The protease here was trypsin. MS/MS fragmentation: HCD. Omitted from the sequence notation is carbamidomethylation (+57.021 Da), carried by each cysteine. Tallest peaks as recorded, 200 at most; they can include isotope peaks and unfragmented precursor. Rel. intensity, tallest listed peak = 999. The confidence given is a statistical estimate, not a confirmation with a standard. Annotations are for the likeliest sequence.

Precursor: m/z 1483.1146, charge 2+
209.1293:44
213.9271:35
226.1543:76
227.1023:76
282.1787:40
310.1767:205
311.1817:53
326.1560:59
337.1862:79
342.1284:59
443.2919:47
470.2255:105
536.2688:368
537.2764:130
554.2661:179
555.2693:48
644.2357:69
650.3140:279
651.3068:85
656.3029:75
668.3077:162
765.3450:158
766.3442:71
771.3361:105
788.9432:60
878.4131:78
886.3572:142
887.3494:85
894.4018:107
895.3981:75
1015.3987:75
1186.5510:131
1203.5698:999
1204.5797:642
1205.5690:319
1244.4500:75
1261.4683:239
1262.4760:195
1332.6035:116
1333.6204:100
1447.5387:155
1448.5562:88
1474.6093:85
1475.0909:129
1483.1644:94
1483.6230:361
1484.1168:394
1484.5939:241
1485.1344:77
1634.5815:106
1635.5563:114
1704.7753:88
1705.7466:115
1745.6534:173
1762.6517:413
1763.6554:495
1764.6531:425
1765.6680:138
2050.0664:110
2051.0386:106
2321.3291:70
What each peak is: y10 at 1203.5698; y10 isotope at 1204.5797; b14 isotope at 1763.6554; b14 2nd isotope at 1764.6531; b14 at 1762.6517; y4 at 536.2688; y5 at 650.3140; b10 at 1261.4683; y2 at 310.1767; b10 isotope at 1262.4760; internal PPMID at 554.2661; internal PPMIDN at 668.3077; y6 at 765.3450; b12 at 1447.5387; b7 at 886.3572; b14 3rd isotope at 1765.6680; y10-NH3 at 1186.5510; y4 isotope at 537.2764; y11 at 1332.6035; b6 at 771.3361; b4 at 470.2255; y14 at 1704.7753; prec-NH3++ at 1474.6093; b3-H2O at 337.1862; y7 at 878.4131; internal PE at 227.1023; b2 at 226.1543; b8 at 1015.3987; b10-NH3 at 1244.4500; b5 at 656.3029; y6 isotope at 766.3442; internal PED at 342.1284; internal PPM at 326.1560; y2 isotope at 311.1817; internal PPMID isotope at 555.2693; b2-NH3 at 209.1293
Proposed sequence: KPEDWDDEMDGEWEPPMIDNPEYK
Conf.: 99%
Modified residues: none
Formula: C130H181N29O47S2
Monoisotopic mass: 2964.2106 Da
Bonds covered: 15 of 23
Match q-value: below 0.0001
Measured neutral mass: 2964.215 Da